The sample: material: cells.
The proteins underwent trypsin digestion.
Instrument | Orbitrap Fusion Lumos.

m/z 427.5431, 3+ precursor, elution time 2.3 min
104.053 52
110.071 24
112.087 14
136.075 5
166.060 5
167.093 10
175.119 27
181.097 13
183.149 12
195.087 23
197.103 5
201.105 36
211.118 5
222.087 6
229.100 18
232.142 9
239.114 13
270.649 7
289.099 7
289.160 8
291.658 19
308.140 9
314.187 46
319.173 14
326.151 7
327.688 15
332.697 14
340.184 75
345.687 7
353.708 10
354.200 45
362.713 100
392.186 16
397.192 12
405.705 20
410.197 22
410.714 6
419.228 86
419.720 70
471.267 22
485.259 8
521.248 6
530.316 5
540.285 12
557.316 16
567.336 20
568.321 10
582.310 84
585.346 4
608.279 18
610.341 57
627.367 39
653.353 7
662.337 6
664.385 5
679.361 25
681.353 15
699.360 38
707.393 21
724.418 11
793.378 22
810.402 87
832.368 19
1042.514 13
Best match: THPLSHSSMQR
P(correct): 0.90
Other candidates: none
Formula: C52H85N19O17S | Error: -1.3 ppm | Explained intensity: 13% | Bonds covered: 5 of 10 | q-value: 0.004
Labelled peaks: 104.053 M immonium, 110.071 H immonium, 112.087 R-17 immonium, 175.119 y1, 211.118 a2, 239.114 b2, 521.248 y4, 608.279 y5, 832.368 y7, 1042.514 y9